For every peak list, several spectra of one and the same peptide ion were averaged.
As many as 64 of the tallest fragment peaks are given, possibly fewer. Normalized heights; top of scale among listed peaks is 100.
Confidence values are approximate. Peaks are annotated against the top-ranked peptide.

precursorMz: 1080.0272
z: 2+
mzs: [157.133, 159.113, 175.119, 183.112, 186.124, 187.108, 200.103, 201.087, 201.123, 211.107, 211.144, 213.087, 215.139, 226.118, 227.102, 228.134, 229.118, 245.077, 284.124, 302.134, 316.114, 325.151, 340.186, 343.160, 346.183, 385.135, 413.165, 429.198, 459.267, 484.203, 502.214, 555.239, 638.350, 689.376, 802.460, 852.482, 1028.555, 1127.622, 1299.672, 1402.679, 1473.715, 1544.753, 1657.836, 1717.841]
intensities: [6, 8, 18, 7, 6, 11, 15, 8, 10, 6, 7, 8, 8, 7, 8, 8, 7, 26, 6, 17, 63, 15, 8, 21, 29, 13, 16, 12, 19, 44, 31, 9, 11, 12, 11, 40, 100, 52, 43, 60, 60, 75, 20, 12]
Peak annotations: a2 159.113; y1 175.119; b2 187.108; int. EA 201.087; int. PE 227.102; int. IGG 228.134; int. DE 245.077; b3-18 284.124; b3 302.134; int. DEA 316.114; int. PEI 340.186; y4 346.183; b4-18 413.165; int. DEAI 429.198; y5 459.267; b5-18 484.203; b5 502.214; y7 689.376; y8 802.460; y10 1028.555; y11 1127.622; y13 1299.672; y14 1402.679; y15 1473.715; y16 1544.753; y17 1657.836
Possible peptides:
* SVDEAIAACGDVPEIMVIGGGR, 99%
Mods: none
Calculated monoisotopic mass: 2158.0398 Da
Matched intensity: 79%
Species: Escherichia coli
Order taken from the database: S1-V2, E4-A5, G10-D11, P13-E14, M16-V17

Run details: The sample is from Escherichia coli. The data were collected using HCD fragmentation.